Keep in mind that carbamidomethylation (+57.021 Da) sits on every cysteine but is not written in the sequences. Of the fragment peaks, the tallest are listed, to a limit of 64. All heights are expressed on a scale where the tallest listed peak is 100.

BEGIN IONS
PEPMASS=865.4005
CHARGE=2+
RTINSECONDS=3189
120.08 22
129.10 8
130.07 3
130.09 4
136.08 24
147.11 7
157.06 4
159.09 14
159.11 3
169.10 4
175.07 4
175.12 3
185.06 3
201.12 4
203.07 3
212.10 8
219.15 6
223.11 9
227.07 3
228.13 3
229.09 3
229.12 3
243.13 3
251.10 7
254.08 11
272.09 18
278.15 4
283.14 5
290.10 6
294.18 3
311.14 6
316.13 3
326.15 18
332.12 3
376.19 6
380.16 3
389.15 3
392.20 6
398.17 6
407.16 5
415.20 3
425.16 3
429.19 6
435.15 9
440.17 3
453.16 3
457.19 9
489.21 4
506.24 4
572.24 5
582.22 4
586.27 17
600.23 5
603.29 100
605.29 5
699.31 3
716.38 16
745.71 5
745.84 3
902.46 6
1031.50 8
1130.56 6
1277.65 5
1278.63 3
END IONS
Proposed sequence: N[Deamidated]SSYFVEWIPNNMK
Probability correct: 0.99
Mods: deamidation on N1 | Molecular formula: C79H112N18O24S | Calculated monoisotopic mass: 1728.7818 Da | Mass error: +2.7 ppm | Explained intensity: 82% | Cleavages seen: 12 of 13 | From protein: Tubulin beta chain (P10878) | Taxon: Toxoplasma gondii | Measured neutral mass: 1728.786 Da
What each peak is: 603.29: y5, 136.08: Imm-Y, 120.08: Imm-F, 272.09: b3-H2O, 326.15: internal PNN, 586.27: y5-NH3, 716.38: y6, 159.09: Imm-W, 223.11: internal SY-CO, 457.19: internal PNNM, 435.15: b4-H2O, 129.10: y1-H2O, 1031.50: y8, 212.10: internal PN, 251.10: internal SY, 147.11: y1, 902.46: y7, 290.10: b3, 1130.56: y9, 392.20: y3, 311.14: internal YF, 398.17: internal SYF, 376.19: internal FVE, 572.24: a5, 600.23: b5, 1277.65: y10, 283.14: internal YF-CO, 201.12: internal VE-CO, 582.22: b5-H2O, 489.21: y4-NH3, 506.24: y4, 278.15: y2, 130.09: y1-NH3, 175.07: a2, 699.31: b6, 415.20: internal VEW, 229.12: internal VE, 453.16: b4, 316.13: internal EW, 203.07: b2, 229.09: internal NN, 185.06: b2-H2O

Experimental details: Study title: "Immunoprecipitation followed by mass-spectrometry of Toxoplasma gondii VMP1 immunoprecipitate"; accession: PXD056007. Taxon: Toxoplasma gondii RH. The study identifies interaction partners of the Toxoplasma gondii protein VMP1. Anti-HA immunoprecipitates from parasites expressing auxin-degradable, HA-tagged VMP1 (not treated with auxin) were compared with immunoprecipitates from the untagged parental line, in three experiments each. Enzymatic digestion was performed using trypsin. Spectra from Q Exactive HF, fragmentation method HCD.